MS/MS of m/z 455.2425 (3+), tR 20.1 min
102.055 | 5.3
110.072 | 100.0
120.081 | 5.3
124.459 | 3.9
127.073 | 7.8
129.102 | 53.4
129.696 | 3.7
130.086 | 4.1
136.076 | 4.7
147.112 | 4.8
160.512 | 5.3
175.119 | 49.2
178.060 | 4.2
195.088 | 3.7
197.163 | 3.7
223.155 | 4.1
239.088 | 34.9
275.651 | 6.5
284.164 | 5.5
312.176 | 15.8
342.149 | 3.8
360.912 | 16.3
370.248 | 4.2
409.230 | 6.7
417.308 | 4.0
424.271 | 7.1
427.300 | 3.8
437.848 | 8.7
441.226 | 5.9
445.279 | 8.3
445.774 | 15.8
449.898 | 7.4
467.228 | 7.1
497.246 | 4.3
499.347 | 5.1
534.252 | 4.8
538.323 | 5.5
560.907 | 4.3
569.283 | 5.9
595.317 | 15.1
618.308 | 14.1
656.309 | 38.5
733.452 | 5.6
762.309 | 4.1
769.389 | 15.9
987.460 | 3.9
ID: KLESHLSQEHR
Assignment confidence: 99%
Modifications: none; Error: +3.9 ppm; Cleavages seen: 8 of 10
Assignments:
102.055,immonium E
110.072,immonium H
175.119,y1
312.176,y2
441.226,y3
497.246,y8++
569.283,y4
595.317,b5
618.308,y10++
656.309,y5
769.389,y6

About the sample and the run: Sample source (organism): Homo sapiens. Sample conditions: material: ejaculated spermatozoa. Digestion: trypsin. Spectra were acquired by HCD fragmentation.